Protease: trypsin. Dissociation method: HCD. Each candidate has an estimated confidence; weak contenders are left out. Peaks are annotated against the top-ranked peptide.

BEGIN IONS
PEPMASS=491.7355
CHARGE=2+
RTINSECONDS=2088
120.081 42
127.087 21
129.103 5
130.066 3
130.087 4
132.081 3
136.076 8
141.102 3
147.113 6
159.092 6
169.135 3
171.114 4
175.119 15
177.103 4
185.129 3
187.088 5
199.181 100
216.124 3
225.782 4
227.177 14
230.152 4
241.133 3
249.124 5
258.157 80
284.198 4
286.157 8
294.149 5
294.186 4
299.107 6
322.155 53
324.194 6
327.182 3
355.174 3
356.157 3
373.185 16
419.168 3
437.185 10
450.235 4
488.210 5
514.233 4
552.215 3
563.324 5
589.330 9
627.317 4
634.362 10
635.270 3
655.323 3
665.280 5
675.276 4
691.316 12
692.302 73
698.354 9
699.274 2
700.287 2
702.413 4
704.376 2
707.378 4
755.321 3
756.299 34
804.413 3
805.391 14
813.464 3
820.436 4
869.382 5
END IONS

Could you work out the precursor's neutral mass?
Subtract 1.00728 from the m/z and multiply the result by 2: 981.456 Da.

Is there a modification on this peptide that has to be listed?
Yes, it is modified: deamidation on N6 and oxidation on M7.

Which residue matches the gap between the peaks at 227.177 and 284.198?
Difference 57.021, in line with glycine (G) (residue mass 57.021).

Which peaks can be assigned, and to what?
120.081 = imm F, 171.114 = IG internal, 175.119 = y1, 199.181 = a2, 227.177 = b2, 258.157 = y2-CH4SO, 284.198 = b3, 322.155 = y2, 373.185 = y3-CH4SO, 437.185 = y3, 488.210 = y4-CH4SO, 552.215 = y4, 692.302 = y6-CH4SO, 699.274 = y5, 756.299 = y6, 805.391 = y7-CH4SO, 869.382 = y7

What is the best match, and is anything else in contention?
1) IIGFDN[+0.9840]M[+15.9949]R, probability 0.99

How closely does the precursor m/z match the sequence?
The calculated m/z is 491.7368, so the error is -2.6 ppm.

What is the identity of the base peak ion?
The signal at m/z 199.181 corresponds to a2, namely the first 2 residues (II), charge 1+, minus CO.

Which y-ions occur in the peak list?
y1, y2, y3, y4, y5, y6 and y7.